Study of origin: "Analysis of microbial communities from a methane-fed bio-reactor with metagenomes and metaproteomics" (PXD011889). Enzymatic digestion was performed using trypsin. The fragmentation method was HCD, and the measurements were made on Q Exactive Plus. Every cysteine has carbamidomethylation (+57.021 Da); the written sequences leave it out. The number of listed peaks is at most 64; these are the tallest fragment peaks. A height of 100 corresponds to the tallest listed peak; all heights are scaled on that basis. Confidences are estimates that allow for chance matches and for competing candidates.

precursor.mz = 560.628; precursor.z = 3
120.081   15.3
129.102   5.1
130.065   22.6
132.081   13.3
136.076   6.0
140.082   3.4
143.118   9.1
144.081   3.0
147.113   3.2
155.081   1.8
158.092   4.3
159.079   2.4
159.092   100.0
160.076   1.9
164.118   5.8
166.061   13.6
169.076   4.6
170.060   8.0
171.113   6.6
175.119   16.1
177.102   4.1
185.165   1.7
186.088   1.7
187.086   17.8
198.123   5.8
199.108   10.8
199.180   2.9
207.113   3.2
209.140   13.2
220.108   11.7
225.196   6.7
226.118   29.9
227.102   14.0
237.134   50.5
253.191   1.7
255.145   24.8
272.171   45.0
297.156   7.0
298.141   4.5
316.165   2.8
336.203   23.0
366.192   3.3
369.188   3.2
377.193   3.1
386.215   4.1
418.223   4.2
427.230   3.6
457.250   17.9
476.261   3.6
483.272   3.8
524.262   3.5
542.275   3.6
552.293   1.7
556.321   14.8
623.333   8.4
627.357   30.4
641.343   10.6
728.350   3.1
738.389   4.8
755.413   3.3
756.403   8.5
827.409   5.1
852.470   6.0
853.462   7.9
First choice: VHVFSAWPQ[Deamidated]AVANPR (high, 95%)
Chemical formula: C78H114N22O20 | Calculated monoisotopic mass: 1678.8580 Da | Source protein: Methane monooxygenase/ammonia monooxygenase subunit B (LMG27198_06180, A0A9W6GU36) | Protein positions: 67-81 | Observed mass: 1678.862 Da
Identified fragments: 175.119 [y1], 272.171 [y2], 386.215 [y3], 457.250 [y4], 556.321 [y5], 627.357 [y6], 756.403 [y7], 427.230 [y8^2], 237.134 [b2], 336.203 [b3], 483.272 [b4], 641.343 [b6], 158.092 [y1-NH3], 255.145 [y2-NH3], 369.188 [y3-NH3], 552.293 [b5-H2O], 623.333 [b6-H2O], 209.140 [a2], 143.118 [internal-AV-CO], 171.113 [internal-AV], 186.088 [internal-AN], 199.108 [internal-PQ[Deamidated]-CO], 227.102 [internal-PQ[Deamidated]], 298.141 [internal-PQ[Deamidated]A], 120.081 [imm. F], 159.092 [imm. W]